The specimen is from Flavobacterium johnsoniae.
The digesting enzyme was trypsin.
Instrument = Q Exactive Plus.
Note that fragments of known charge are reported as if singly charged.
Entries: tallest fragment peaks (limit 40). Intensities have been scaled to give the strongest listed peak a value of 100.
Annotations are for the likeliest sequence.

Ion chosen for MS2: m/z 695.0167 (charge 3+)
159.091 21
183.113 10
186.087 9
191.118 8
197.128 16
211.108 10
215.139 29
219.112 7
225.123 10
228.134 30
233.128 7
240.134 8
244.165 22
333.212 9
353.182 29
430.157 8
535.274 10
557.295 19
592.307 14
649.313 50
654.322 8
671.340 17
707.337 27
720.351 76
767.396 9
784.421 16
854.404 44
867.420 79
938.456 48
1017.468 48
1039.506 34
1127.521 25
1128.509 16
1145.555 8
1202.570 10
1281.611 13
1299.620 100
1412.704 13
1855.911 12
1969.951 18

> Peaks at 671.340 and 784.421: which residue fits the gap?
The observed gap, 113.081, agrees with the residue mass of leucine or isoleucine (L/I), 113.084.

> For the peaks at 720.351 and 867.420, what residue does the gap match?
The spacing of 147.069 matches phenylalanine (F), whose residue mass is 147.068.

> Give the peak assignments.
y3 +SVK: 333.212
y5 +SD: 535.274
y6 +N: 649.313
y7 +A: 720.351
y8 +F: 867.420
y9 +A: 938.456
y10 +T: 1039.506
y11 +Y: 1202.570
y12 +P: 1299.620
y13 +L: 1412.704
y17: 1855.911
y18 +N: 1969.951
b2 +IN: 228.134
b6: 671.340
b7 +L: 784.421
y12-H2O: 1281.611
b2-NH3: 211.108
b7-NH3: 767.396
int NA: 186.087
int AF-CO: 191.118
int AF: 219.112
int NADE: 430.157

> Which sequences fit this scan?
INADEKLPYTAFANSDSVK
Estimated confidence: 0.99